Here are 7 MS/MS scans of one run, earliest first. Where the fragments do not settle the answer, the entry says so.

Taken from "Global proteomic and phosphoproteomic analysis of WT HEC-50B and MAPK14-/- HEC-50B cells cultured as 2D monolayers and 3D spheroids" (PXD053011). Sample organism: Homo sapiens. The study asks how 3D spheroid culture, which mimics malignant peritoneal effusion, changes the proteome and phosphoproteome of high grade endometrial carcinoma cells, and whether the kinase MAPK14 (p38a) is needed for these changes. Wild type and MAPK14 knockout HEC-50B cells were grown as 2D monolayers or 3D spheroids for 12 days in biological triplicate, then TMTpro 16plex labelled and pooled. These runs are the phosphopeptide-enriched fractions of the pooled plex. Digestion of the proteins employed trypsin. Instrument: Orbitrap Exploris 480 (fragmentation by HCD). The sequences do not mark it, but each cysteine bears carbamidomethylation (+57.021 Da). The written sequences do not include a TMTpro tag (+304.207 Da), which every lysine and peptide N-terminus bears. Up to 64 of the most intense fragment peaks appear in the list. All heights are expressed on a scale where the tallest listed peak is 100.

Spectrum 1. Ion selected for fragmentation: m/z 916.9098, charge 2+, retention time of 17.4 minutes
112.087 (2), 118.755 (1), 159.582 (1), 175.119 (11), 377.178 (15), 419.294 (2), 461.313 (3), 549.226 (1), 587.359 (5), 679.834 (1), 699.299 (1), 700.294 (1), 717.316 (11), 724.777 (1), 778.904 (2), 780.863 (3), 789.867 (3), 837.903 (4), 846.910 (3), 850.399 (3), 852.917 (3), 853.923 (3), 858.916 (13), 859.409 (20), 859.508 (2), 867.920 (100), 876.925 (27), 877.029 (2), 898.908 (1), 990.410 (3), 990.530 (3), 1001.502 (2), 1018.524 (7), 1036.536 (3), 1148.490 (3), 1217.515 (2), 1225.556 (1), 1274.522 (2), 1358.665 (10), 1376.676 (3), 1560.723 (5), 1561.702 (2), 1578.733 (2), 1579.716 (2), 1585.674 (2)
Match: RGS(ph)ASGSEPAGDSDR
Assignment confidence: probable, 95%
Other contenders: none
Error: +1.5 ppm
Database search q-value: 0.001
Neutral mass: 1831.805 Da
Fragment annotation: 867.920: precursor-H3PO4++ | 377.178: y3+ | 717.316: y7+ | 175.119: y1+ | 1358.665: b12-H3PO4+ | 1018.524: b8-H3PO4+ | 1560.723: b14-H3PO4+ | 587.359: b3-H3PO4+ | 1148.490: y12+ | 780.863: b14-H3PO4++ | 461.313: b1+ | 990.410: y10+ | 1274.522: y14-H3PO4+ | 112.087: immonium R-NH3 | 699.299: y7-H2O+ | 549.226: y5+ | 679.834: b12-H3PO4++ | 700.294: y7-NH3+

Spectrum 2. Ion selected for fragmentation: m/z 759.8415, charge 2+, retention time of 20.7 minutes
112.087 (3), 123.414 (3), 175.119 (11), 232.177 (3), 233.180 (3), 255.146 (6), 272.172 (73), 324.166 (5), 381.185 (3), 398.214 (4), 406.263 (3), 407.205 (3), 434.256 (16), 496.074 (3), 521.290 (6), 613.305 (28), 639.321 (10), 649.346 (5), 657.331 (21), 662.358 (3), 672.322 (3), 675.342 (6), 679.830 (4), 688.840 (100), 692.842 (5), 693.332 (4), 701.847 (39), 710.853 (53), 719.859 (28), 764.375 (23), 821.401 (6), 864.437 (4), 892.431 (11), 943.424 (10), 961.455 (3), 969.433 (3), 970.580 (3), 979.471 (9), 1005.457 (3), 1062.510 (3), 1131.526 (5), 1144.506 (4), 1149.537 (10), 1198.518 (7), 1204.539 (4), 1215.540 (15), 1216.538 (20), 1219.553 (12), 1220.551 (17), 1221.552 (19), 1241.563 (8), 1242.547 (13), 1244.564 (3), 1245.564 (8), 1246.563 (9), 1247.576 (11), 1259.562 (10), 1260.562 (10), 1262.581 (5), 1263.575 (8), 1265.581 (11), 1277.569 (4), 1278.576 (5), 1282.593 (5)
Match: ESGADGASTS(ph)PR
Assignment confidence: probable, 95%
Other contenders: none
Error: +0.0 ppm
Neutral mass: 1517.668 Da
Fragment annotation: 272.172: y2+ | 710.853: precursor-H3PO4++ | 764.375: b5+ | 657.331: y7-H3PO4+ | 434.256: b1+ | 892.431: b7+ | 175.119: y1+ | 1149.537: b10-H3PO4+ | 979.471: b8+ | 255.146: y2-NH3+ | 521.290: b2+ | 821.401: b6+ | 649.346: b4+ | 864.437: a7+ | 406.263: a1+ | 961.455: b8-H2O+ | 112.087: immonium R-NH3 | 1062.510: b9-H2O+

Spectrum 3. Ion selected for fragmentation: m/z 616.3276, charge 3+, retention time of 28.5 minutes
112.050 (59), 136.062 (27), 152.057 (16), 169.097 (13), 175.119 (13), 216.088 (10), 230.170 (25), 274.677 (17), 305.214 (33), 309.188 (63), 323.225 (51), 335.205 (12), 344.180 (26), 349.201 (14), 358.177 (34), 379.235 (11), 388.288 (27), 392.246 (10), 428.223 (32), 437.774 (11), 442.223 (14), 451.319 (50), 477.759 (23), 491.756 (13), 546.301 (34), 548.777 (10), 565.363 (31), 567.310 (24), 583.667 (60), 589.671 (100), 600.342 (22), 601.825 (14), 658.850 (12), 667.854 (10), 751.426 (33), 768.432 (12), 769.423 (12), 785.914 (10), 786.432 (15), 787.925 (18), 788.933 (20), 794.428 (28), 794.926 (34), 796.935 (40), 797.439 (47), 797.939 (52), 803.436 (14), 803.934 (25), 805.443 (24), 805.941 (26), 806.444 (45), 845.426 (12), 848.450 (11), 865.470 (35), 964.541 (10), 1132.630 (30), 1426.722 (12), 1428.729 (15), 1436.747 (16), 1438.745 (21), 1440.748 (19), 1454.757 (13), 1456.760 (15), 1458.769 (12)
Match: SRS(ph)PAVNGENK
Assignment confidence: confident, 99%
Other contenders: none
Error: +0.8 ppm
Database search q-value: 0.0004
Neutral mass: 1845.961 Da
Fragment annotation: 309.188: b3-H3PO4++ | 583.667: precursor-H3PO4+++ | 451.319: y1+ | 865.470: y5+ | 358.177: b3++ | 305.214: whole tag | 751.426: y4+ | 565.363: y2+ | 1132.630: y8+ | 274.677: b2++ | 442.223: b5++ | 491.756: b6++ | 848.450: y5-NH3+ | 548.777: b7++ | 392.246: b1+ | 964.541: y6+

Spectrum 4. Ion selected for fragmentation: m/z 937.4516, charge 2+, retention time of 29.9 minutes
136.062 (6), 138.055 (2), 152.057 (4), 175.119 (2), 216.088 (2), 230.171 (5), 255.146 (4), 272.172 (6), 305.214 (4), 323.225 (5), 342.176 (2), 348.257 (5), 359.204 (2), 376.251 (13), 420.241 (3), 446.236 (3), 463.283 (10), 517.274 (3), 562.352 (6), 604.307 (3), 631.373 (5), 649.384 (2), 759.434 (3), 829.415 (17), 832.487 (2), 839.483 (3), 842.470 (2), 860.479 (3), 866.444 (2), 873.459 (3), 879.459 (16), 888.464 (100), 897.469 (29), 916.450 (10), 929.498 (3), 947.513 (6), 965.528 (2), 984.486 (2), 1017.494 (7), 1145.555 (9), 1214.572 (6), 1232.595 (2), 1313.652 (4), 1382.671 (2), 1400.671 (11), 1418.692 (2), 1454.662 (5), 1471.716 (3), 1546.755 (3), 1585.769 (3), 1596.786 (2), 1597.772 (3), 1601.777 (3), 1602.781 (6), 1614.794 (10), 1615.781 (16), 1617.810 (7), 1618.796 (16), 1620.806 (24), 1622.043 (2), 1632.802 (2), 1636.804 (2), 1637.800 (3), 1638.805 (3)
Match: ASVS(ph)QTSPQSASSPR
Assignment confidence: confident, 98%
Other contenders: none
Error: -0.9 ppm
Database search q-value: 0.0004
Neutral mass: 1872.889 Da
Fragment annotation: 888.464: precursor-H3PO4++ | 829.415: y8+ | 376.251: b1+ | 1400.671: y14-H3PO4+ | 916.450: y9+ | 463.283: b2+ | 1145.555: y11+ | 1017.494: y10+ | 1214.572: y12-H3PO4+ | 947.513: b7-H3PO4+ | 562.352: b3+ | 272.172: y2+ | 348.257: a1+ | 631.373: b4-H3PO4+ | 305.214: whole tag | 1313.652: y13-H3PO4+ | 255.146: y2-NH3+ | 446.236: y4+ | 759.434: b5-H3PO4+ | 860.479: b6-H3PO4+ | 604.307: y6+ | 517.274: y5+ | 359.204: y3+ | 342.176: y3-NH3+ | 175.119: y1+

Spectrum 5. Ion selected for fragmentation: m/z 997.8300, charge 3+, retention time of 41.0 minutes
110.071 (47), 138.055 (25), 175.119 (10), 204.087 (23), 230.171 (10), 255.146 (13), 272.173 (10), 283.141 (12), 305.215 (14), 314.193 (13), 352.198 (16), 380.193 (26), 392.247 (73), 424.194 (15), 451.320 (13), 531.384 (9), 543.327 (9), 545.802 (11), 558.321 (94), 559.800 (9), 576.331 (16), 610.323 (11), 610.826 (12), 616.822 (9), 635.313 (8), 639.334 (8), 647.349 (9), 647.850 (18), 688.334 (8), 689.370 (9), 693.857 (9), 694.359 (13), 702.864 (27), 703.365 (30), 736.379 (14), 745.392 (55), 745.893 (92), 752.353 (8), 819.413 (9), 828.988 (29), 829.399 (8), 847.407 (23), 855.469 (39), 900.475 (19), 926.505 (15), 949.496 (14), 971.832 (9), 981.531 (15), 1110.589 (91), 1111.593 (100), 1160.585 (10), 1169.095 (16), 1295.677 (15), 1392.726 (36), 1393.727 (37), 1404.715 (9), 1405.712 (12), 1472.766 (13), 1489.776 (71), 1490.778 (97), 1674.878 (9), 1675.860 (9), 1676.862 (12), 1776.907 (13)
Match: SPSPPT(ph)QHTGQPPGQPSAPSQLSAPR
Assignment confidence: likely, 65%
Other contenders: SPS(ph)PPTQHTGQPPGQPSAPSQLSAPR - unlikely, 30%
Localization is not certain.
Neutral mass: 2990.468 Da
Fragment annotation for the first candidate: 1111.593: y11+ 13C | 1490.778: y15+ 13C | 558.321: b3-H2O+ | 745.893: y15++ 13C | 1110.589: y11+ | 392.247: b1+ | 1489.776: y15+ | 745.392: y15++ | 110.071: immonium H | 855.469: y8+ | 1393.727: y14+ 13C | 1392.726: y14+ | 703.365: b11-H3PO4++ 13C | 702.864: b11-H3PO4++ | 380.193: internal GQPP | 576.331: b3+ | 981.531: b7-H3PO4+ | 1295.677: y13+ | 424.194: internal QHTG | 926.505: y9+ | 305.215: whole tag | 255.146: y2-NH3+ | 1405.712: b11-H3PO4+ 13C | 610.826: y12-H2O++ | 283.141: internal GQP | 610.323: b9-H3PO4++ | 272.173: y2+ | 175.119: y1+ | 1404.715: b11-H3PO4+ | 543.327: y5+ | 559.800: b8-H3PO4++ | 639.334: y13-H2O++

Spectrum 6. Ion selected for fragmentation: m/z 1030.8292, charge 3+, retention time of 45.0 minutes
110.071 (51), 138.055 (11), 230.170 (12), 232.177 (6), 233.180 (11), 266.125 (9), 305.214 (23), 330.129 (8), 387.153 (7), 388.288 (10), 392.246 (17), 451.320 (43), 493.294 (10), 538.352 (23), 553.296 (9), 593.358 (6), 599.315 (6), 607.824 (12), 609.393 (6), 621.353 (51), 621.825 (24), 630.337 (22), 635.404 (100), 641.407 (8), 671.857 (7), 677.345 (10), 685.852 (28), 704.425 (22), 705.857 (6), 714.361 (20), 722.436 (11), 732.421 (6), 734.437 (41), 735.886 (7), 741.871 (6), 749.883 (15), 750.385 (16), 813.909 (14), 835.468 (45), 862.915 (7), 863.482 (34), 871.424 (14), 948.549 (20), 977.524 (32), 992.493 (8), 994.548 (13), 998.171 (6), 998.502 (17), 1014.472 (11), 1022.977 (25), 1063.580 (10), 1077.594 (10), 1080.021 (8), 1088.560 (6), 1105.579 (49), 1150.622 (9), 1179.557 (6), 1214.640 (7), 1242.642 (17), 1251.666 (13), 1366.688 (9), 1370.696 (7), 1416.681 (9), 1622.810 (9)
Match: STQIENQHQGAQDTSDLMS(ph)PSK
Assignment confidence: confident, 99%
Other contenders: none
Error: +1.2 ppm
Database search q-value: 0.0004
Neutral mass: 3089.466 Da
Fragment annotation: 635.404: y3+ | 621.353: b3+ | 110.071: immonium H | 1105.579: b7+ | 835.468: y5-H3PO4+ | 451.320: y1+ | 734.437: b4+ | 863.482: b5+ | 977.524: b6+ | 685.852: b9++ | 1022.977: b16++ | 621.825: b8++ | 538.352: y2+ | 305.214: whole tag | 704.425: y4-H3PO4+ | 948.549: y6-H3PO4+ | 714.361: b10++ | 998.502: precursor-H3PO4+++ 13C | 392.246: b1+ | 1242.642: b8+ | 750.385: b11++ 13C | 749.883: b11++ | 813.909: b12++ | 871.424: b13++ | 1251.666: y9-H3PO4+ | 1014.472: b16-NH3++ | 677.345: b9-NH3++ | 493.294: b2+ | 1063.580: y7-H3PO4+ | 266.125: internal QH | 1622.810: y13-H3PO4+ | 1366.688: y10-H3PO4+ | 1370.696: b9+ | 862.915: b13-NH3++ | 1214.640: a8+ | 998.171: precursor-H3PO4+++ | 1179.557: b19-H3PO4++ | 705.857: b10-NH3++ | 593.358: a3+ | 1088.560: b7-NH3+

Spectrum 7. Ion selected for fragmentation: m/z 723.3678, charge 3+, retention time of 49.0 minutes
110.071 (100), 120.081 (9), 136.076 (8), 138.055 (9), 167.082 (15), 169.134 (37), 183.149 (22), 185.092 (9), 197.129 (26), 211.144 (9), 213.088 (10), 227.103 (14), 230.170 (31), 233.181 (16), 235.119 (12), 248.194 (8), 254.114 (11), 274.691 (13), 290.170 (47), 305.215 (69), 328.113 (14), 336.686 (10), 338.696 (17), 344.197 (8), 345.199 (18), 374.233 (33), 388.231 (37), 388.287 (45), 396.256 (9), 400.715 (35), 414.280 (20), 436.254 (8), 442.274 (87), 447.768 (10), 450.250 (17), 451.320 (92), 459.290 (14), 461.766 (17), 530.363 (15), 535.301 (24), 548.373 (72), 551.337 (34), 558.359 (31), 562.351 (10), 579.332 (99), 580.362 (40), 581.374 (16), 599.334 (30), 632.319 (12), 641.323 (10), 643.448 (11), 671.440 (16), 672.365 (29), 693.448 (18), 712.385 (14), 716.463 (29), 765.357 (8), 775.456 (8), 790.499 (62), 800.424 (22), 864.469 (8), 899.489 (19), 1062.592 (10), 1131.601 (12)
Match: HHPVFS(ph)SSDPLEK
Assignment confidence: unlikely, 35%
Other contenders: HHPVFSSS(ph)DPLEK - unlikely, 30%; HHPVFSS(ph)SDPLEK - unlikely, 25%
Localization is not certain.
Neutral mass: 2167.082 Da
Fragment annotation for the first candidate: 110.071: immonium H | 579.332: b2+ | 451.320: y1+ | 442.274: b1+ | 305.215: whole tag | 790.499: y4+ | 290.170: b2++ | 580.362: y2+ | 388.231: b4++ | 169.134: internal PV-CO | 551.337: a2+ | 197.129: internal PV | 183.149: internal PL-CO | 414.280: a1+ | 693.448: y3+ | 461.766: b5++ | 338.696: b3++ | 235.119: internal HP | 213.088: internal DP | 562.351: y2-H2O+ | 211.144: internal PL | 120.081: immonium F | 185.092: internal DP-CO | 344.197: internal PVF | 775.456: b4+